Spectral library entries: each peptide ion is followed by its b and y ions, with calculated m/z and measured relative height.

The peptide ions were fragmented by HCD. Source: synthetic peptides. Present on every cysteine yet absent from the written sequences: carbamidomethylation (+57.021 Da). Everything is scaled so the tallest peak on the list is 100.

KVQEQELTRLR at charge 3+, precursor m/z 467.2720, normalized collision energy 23
#1 Peak: 175.119, Intensity: 2 [y1]
#2 Peak: 228.171, Intensity: 3 [b2]
#3 Peak: 329.722, Intensity: 8 [y5++]
#4 Peak: 356.229, Intensity: 2 [b3]
#5 Peak: 394.243, Intensity: 1 [y6++]
#6 Peak: 458.272, Intensity: 11 [y7++]
#7 Peak: 485.272, Intensity: 2 [b4]
#8 Peak: 522.793, Intensity: 12 [y8++]
#9 Peak: 556.807, Intensity: 1 [b9++]
#10 Peak: 586.823, Intensity: 92 [y9++]
#11 Peak: 613.349, Intensity: 4 [b10++]
#12 Peak: 636.357, Intensity: 100 [y10++]
#13 Peak: 742.373, Intensity: 3 [b6]

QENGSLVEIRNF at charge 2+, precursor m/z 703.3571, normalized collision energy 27
#1 Peak: 166.086, Intensity: 8 [y1]
#2 Peak: 258.108, Intensity: 27 [b2]
#3 Peak: 280.129, Intensity: 5 [y2]
#4 Peak: 372.151, Intensity: 4 [b3]
#5 Peak: 429.173, Intensity: 3 [b4]
#6 Peak: 436.230, Intensity: 38 [y3]
#7 Peak: 516.205, Intensity: 4 [b5]
#8 Peak: 549.314, Intensity: 45 [y4]
#9 Peak: 620.818, Intensity: 10 [b11++]
#10 Peak: 629.289, Intensity: 5 [b6]
#11 Peak: 678.357, Intensity: 100 [y5]
#12 Peak: 728.357, Intensity: 3 [b7]
#13 Peak: 777.425, Intensity: 87 [y6]
#14 Peak: 890.509, Intensity: 49 [y7]
#15 Peak: 977.541, Intensity: 24 [y8]
#16 Peak: 1034.563, Intensity: 37 [y9]
#17 Peak: 1126.585, Intensity: 2 [b10]
#18 Peak: 1148.606, Intensity: 60 [y10]
#19 Peak: 1277.648, Intensity: 8 [y11]

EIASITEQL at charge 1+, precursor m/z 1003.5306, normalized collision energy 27
#1 Peak: 243.134, Intensity: 47 [b2]
#2 Peak: 260.160, Intensity: 96 [y2]
#3 Peak: 314.171, Intensity: 33 [b3]
#4 Peak: 389.203, Intensity: 18 [y3]
#5 Peak: 401.203, Intensity: 100 [b4]
#6 Peak: 490.251, Intensity: 98 [y4]
#7 Peak: 514.287, Intensity: 57 [b5]
#8 Peak: 603.335, Intensity: 31 [y5]
#9 Peak: 615.335, Intensity: 69 [b6]
#10 Peak: 690.367, Intensity: 37 [y6]
#11 Peak: 744.377, Intensity: 63 [b7]
#12 Peak: 761.404, Intensity: 57 [y7]
#13 Peak: 872.436, Intensity: 65 [b8]

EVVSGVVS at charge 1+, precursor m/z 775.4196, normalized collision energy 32
#1 Peak: 205.118, Intensity: 21 [y2]
#2 Peak: 229.118, Intensity: 61 [b2]
#3 Peak: 328.187, Intensity: 30 [b3]
#4 Peak: 361.208, Intensity: 1 [y4]
#5 Peak: 415.219, Intensity: 8 [b4]
#6 Peak: 448.240, Intensity: 3 [y5]
#7 Peak: 472.240, Intensity: 100 [b5]
#8 Peak: 547.309, Intensity: 2 [y6]
#9 Peak: 571.309, Intensity: 54 [b6]
#10 Peak: 670.377, Intensity: 4 [b7]

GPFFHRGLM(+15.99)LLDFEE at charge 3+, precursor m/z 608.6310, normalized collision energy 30
#1 Peak: 148.060, Intensity: 79 [y1]
#2 Peak: 155.081, Intensity: 4 [b2]
#3 Peak: 302.150, Intensity: 6 [b3]
#4 Peak: 449.218, Intensity: 2 [b4]
#5 Peak: 456.746, Intensity: 2 [b8++]
#6 Peak: 530.263, Intensity: 19 [b9++]
#7 Peak: 586.277, Intensity: 2 [b5]
#8 Peak: 586.805, Intensity: 26 [b10++]
#9 Peak: 643.347, Intensity: 13 [b11++]
#10 Peak: 700.861, Intensity: 100 [b12++]
#11 Peak: 742.378, Intensity: 9 [b6]
#12 Peak: 774.395, Intensity: 23 [b13++]
#13 Peak: 838.916, Intensity: 16 [b14++]
#14 Peak: 912.484, Intensity: 2 [b8]
#15 Peak: 1059.519, Intensity: 1 [b9]
#16 Peak: 1400.714, Intensity: 2 [b12]

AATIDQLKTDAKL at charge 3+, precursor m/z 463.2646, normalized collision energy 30
#1 Peak: 132.102, Intensity: 20 [y1]
#2 Peak: 143.081, Intensity: 85 [b2]
#3 Peak: 244.129, Intensity: 16 [b3]
#4 Peak: 260.197, Intensity: 26 [y2]
#5 Peak: 331.234, Intensity: 68 [y3]
#6 Peak: 338.205, Intensity: 6 [y6++]
#7 Peak: 446.261, Intensity: 12 [y4]
#8 Peak: 458.777, Intensity: 14 [y8++]
#9 Peak: 516.290, Intensity: 98 [y9++]
#10 Peak: 547.309, Intensity: 29 [y5]
#11 Peak: 572.832, Intensity: 70 [y10++]
#12 Peak: 623.356, Intensity: 100 [y11++]
#13 Peak: 628.846, Intensity: 22 [b12++]
#14 Peak: 658.875, Intensity: 26 [y12++]
#15 Peak: 675.404, Intensity: 37 [y6]
#16 Peak: 788.488, Intensity: 23 [y7]
#17 Peak: 916.546, Intensity: 14 [y8]
#18 Peak: 1031.573, Intensity: 48 [y9]

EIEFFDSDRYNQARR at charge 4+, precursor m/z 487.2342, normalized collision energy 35
#1 Peak: 175.119, Intensity: 39 [y1]
#2 Peak: 243.134, Intensity: 12 [b2]
#3 Peak: 321.846, Intensity: 20 [y7+++]
#4 Peak: 389.199, Intensity: 70 [y9+++]
#5 Peak: 402.257, Intensity: 2 [y3]
#6 Peak: 404.215, Intensity: 7 [y6++]
#7 Peak: 427.541, Intensity: 43 [y10+++]
#8 Peak: 476.564, Intensity: 100 [y11+++]
#9 Peak: 482.265, Intensity: 14 [y7++]
#10 Peak: 525.587, Intensity: 78 [y12+++]
#11 Peak: 568.601, Intensity: 41 [y13+++]
#12 Peak: 583.295, Intensity: 15 [y9++]
#13 Peak: 606.296, Intensity: 2 [y14+++]
#14 Peak: 640.808, Intensity: 19 [y10++]
#15 Peak: 714.342, Intensity: 20 [y11++]
#16 Peak: 787.877, Intensity: 2 [y12++]

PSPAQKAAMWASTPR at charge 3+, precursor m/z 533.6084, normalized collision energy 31
#1 Peak: 175.119, Intensity: 6 [y1]
#2 Peak: 185.092, Intensity: 51 [b2]
#3 Peak: 272.172, Intensity: 9 [y2]
#4 Peak: 340.690, Intensity: 3 [b7++]
#5 Peak: 353.182, Intensity: 3 [b4]
#6 Peak: 359.188, Intensity: 4 [y6++]
#7 Peak: 373.219, Intensity: 9 [y3]
#8 Peak: 376.208, Intensity: 2 [b8++]
#9 Peak: 460.251, Intensity: 45 [y4]
#10 Peak: 481.241, Intensity: 6 [b5]
#11 Peak: 531.289, Intensity: 66 [y5]
#12 Peak: 534.768, Intensity: 1 [b10++]
#13 Peak: 559.792, Intensity: 7 [y10++]
#14 Peak: 609.336, Intensity: 3 [b6]
#15 Peak: 623.822, Intensity: 10 [y11++]
#16 Peak: 659.340, Intensity: 16 [y12++]
#17 Peak: 664.327, Intensity: 3 [b13++]
#18 Peak: 680.373, Intensity: 2 [b7]
#19 Peak: 707.867, Intensity: 100 [y13++]
#20 Peak: 717.368, Intensity: 52 [y6]
#21 Peak: 751.383, Intensity: 36 [y14++]
#22 Peak: 848.408, Intensity: 25 [y7]
#23 Peak: 882.450, Intensity: 6 [b9]
#24 Peak: 919.445, Intensity: 29 [y8]
#25 Peak: 990.483, Intensity: 38 [y9]
#26 Peak: 1118.578, Intensity: 14 [y10]
#27 Peak: 1246.636, Intensity: 2 [y11]

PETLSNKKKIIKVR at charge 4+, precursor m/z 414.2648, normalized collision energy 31
#1 Peak: 175.119, Intensity: 32 [y1]
#2 Peak: 201.645, Intensity: 5 [y3++]
#3 Peak: 227.103, Intensity: 41 [b2]
#4 Peak: 258.187, Intensity: 11 [y4++]
#5 Peak: 274.187, Intensity: 43 [y2]
#6 Peak: 314.729, Intensity: 11 [y5++]
#7 Peak: 328.150, Intensity: 24 [b3]
#8 Peak: 338.250, Intensity: 5 [y8+++]
#9 Peak: 376.264, Intensity: 5 [y9+++]
#10 Peak: 378.776, Intensity: 19 [y6++]
#11 Peak: 380.564, Intensity: 8 [b10+++]
#12 Peak: 385.706, Intensity: 5 [b7++]
#13 Peak: 402.282, Intensity: 100 [y3]
#14 Peak: 405.275, Intensity: 16 [y10+++]
#15 Peak: 418.259, Intensity: 14 [b11+++]
#16 Peak: 441.234, Intensity: 11 [b4]
#17 Peak: 442.824, Intensity: 32 [y7++]
#18 Peak: 442.970, Intensity: 22 [y11+++]
#19 Peak: 460.957, Intensity: 5 [b12+++]
#20 Peak: 476.652, Intensity: 68 [y12+++]
#21 Peak: 506.871, Intensity: 22 [y8++]
#22 Peak: 513.801, Intensity: 8 [b9++]
#23 Peak: 515.366, Intensity: 65 [y4]
#24 Peak: 519.666, Intensity: 32 [y13+++]
#25 Peak: 528.266, Intensity: 3 [b5]
#26 Peak: 563.893, Intensity: 16 [y9++]
#27 Peak: 570.343, Intensity: 8 [b10++]
#28 Peak: 607.409, Intensity: 78 [y10++]
#29 Peak: 628.450, Intensity: 32 [y5]
#30 Peak: 663.951, Intensity: 30 [y11++]
#31 Peak: 714.475, Intensity: 8 [y12++]
#32 Peak: 756.545, Intensity: 19 [y6]
#33 Peak: 884.640, Intensity: 8 [y7]

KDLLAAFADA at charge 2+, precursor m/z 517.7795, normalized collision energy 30
#1 Peak: 205.082, Intensity: 100 [y2]
#2 Peak: 244.129, Intensity: 11 [b2]
#3 Peak: 276.119, Intensity: 16 [y3]
#4 Peak: 306.689, Intensity: 3 [b6++]
#5 Peak: 357.213, Intensity: 14 [b3]
#6 Peak: 380.224, Intensity: 4 [b7++]
#7 Peak: 415.742, Intensity: 3 [b8++]
#8 Peak: 423.187, Intensity: 9 [y4]
#9 Peak: 470.297, Intensity: 16 [b4]
#10 Peak: 494.225, Intensity: 4 [y5]
#11 Peak: 541.334, Intensity: 30 [b5]
#12 Peak: 565.262, Intensity: 2 [y6]
#13 Peak: 612.372, Intensity: 87 [b6]
#14 Peak: 759.440, Intensity: 69 [b7]
#15 Peak: 830.477, Intensity: 36 [b8]
#16 Peak: 945.504, Intensity: 27 [b9]

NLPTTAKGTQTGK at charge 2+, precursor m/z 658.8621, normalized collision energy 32
#1 Peak: 147.113, Intensity: 1 [y1]
#2 Peak: 204.134, Intensity: 4 [y2]
#3 Peak: 228.134, Intensity: 10 [b2]
#4 Peak: 305.182, Intensity: 3 [y3]
#5 Peak: 325.187, Intensity: 3 [b3]
#6 Peak: 446.248, Intensity: 4 [y9++]
#7 Peak: 496.772, Intensity: 6 [y10++]
#8 Peak: 527.282, Intensity: 4 [b5]
#9 Peak: 545.299, Intensity: 100 [y11++]
#10 Peak: 591.310, Intensity: 11 [y6]
#11 Peak: 601.841, Intensity: 5 [y12++]
#12 Peak: 719.405, Intensity: 7 [y7]
#13 Peak: 790.442, Intensity: 6 [y8]
#14 Peak: 891.489, Intensity: 9 [y9]
#15 Peak: 992.537, Intensity: 6 [y10]
#16 Peak: 1089.590, Intensity: 46 [y11]

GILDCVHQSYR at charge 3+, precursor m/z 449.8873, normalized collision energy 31
#1 Peak: 171.113, Intensity: 27 [b2]
#2 Peak: 175.119, Intensity: 14 [y1]
#3 Peak: 284.197, Intensity: 1 [b3]
#4 Peak: 338.182, Intensity: 7 [y2]
#5 Peak: 345.670, Intensity: 43 [y5++]
#6 Peak: 395.204, Intensity: 11 [y6++]
#7 Peak: 425.214, Intensity: 32 [y3]
#8 Peak: 475.219, Intensity: 45 [y7++]
#9 Peak: 532.733, Intensity: 70 [y8++]
#10 Peak: 553.273, Intensity: 60 [y4]
#11 Peak: 589.275, Intensity: 54 [y9++]
#12 Peak: 690.332, Intensity: 100 [y5]
#13 Peak: 789.400, Intensity: 26 [y6]
#14 Peak: 949.431, Intensity: 13 [y7]
#15 Peak: 1064.458, Intensity: 8 [y8]

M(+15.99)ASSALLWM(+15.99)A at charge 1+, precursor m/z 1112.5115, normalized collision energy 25
#1 Peak: 219.080, Intensity: 7 [b2]
#2 Peak: 237.090, Intensity: 21 [y2]
#3 Peak: 306.112, Intensity: 6 [b3]
#4 Peak: 393.144, Intensity: 2 [b4]
#5 Peak: 423.170, Intensity: 53 [y3]
#6 Peak: 464.181, Intensity: 19 [b5]
#7 Peak: 536.254, Intensity: 42 [y4]
#8 Peak: 577.265, Intensity: 76 [b6]
#9 Peak: 649.338, Intensity: 31 [y5]
#10 Peak: 690.349, Intensity: 100 [b7]
#11 Peak: 720.375, Intensity: 10 [y6]
#12 Peak: 807.407, Intensity: 9 [y7]
#13 Peak: 876.428, Intensity: 73 [b8]
#14 Peak: 894.439, Intensity: 9 [y8]
#15 Peak: 1023.464, Intensity: 43 [b9]

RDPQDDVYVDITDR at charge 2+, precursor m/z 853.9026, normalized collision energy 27
#1 Peak: 175.119, Intensity: 61 [y1]
#2 Peak: 272.135, Intensity: 100 [b2]
#3 Peak: 497.247, Intensity: 2 [b4]
#4 Peak: 504.278, Intensity: 93 [y4]
#5 Peak: 602.267, Intensity: 7 [b10++]
#6 Peak: 612.274, Intensity: 63 [b5]
#7 Peak: 619.305, Intensity: 5 [y5]
#8 Peak: 718.373, Intensity: 2 [y6]
#9 Peak: 727.301, Intensity: 51 [b6]
#10 Peak: 826.369, Intensity: 5 [b7]
#11 Peak: 881.436, Intensity: 5 [y7]
#12 Peak: 980.505, Intensity: 49 [y8]
#13 Peak: 989.432, Intensity: 5 [b8]
#14 Peak: 1088.501, Intensity: 7 [b9]
#15 Peak: 1095.532, Intensity: 51 [y9]
#16 Peak: 1203.528, Intensity: 78 [b10]
#17 Peak: 1316.612, Intensity: 7 [b11]
#18 Peak: 1417.659, Intensity: 5 [b12]
#19 Peak: 1435.670, Intensity: 78 [y12]
#20 Peak: 1532.686, Intensity: 39 [b13]
#21 Peak: 1550.697, Intensity: 7 [y13]